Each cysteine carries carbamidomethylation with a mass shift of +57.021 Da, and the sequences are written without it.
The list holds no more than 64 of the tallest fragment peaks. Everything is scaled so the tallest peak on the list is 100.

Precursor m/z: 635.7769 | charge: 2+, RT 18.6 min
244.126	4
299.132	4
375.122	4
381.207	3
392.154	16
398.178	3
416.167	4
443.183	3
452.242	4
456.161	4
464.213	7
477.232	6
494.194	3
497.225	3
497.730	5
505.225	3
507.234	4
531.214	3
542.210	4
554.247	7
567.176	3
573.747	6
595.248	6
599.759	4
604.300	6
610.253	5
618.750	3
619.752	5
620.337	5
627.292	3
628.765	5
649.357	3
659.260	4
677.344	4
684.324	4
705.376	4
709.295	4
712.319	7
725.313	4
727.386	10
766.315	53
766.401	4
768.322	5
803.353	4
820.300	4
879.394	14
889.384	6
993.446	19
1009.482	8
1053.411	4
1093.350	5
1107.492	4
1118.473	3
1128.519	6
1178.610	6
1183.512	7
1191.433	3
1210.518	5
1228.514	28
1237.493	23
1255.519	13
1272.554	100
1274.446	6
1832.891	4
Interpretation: YNNIGNMMGEK, probability 0.99
Formula: C52H83N15O18S2; Calculated mass: 1269.5482 Da; Mass error: -7.0 ppm; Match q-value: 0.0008; Protein: Sugar phosphate transporter domain-containing protein (PDIGIT_LOCUS7643, A0A9W4XVI5); Protein positions: 392-402; Stretches of unproven order: M8-K11
Marked peaks: 464.213 is y4, 595.248 is y5, 709.295 is y6, 766.315 is y7, 879.394 is y8, 993.446 is y9, 497.225 is y9++, 1107.492 is y10, 554.247 is y10++, 392.154 is b3, 375.122 is b3-NH3

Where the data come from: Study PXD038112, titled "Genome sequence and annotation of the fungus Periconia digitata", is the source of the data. Species sampled: Periconia digitata. Mycelium ground in liquid nitrogen, sequential Tris/NaCl/urea/guanidine extraction, reduction, alkylation, trypsin digestion, C18 cleanup; nanoUHPLC timsTOF Pro PASEF DDA, Aurora C18 column, 57 min gradient. Recorded for this sample: strain: Y3 (CNCM I-4278); material: mycelium. Enzymatic digestion was performed using trypsin. Measurements were performed with timsTOF Pro as the instrument.